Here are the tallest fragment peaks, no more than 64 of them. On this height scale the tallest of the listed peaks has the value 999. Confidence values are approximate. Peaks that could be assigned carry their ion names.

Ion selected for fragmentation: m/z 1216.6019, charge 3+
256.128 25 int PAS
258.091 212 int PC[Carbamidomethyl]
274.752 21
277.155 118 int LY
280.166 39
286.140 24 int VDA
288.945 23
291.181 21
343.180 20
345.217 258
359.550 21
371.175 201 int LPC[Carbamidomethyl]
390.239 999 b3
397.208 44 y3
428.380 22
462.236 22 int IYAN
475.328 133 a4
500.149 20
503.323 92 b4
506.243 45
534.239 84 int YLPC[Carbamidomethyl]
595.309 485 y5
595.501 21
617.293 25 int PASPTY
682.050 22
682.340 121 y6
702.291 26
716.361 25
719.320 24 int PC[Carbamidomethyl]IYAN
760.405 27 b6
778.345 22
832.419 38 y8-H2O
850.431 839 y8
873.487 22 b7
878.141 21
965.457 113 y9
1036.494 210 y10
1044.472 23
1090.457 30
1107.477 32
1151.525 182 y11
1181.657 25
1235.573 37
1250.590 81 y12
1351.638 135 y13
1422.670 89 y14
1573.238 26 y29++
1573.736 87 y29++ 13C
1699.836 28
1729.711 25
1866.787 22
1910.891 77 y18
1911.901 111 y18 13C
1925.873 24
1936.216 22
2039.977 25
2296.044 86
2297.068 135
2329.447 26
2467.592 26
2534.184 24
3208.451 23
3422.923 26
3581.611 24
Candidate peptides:
#1 LLYLPC[Carbamidomethyl]IYANTGTEKPDYLATVDADPASPTYSK (fairly confident)
PTMs: carbamidomethylation on C6 | Molecular formula: C165H251N37O54S | Mass error: +2.4 ppm | Matched intensity: 78% | Bond coverage: 15 of 32 | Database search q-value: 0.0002

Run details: Digest: trypsin. MS used: Q Exactive.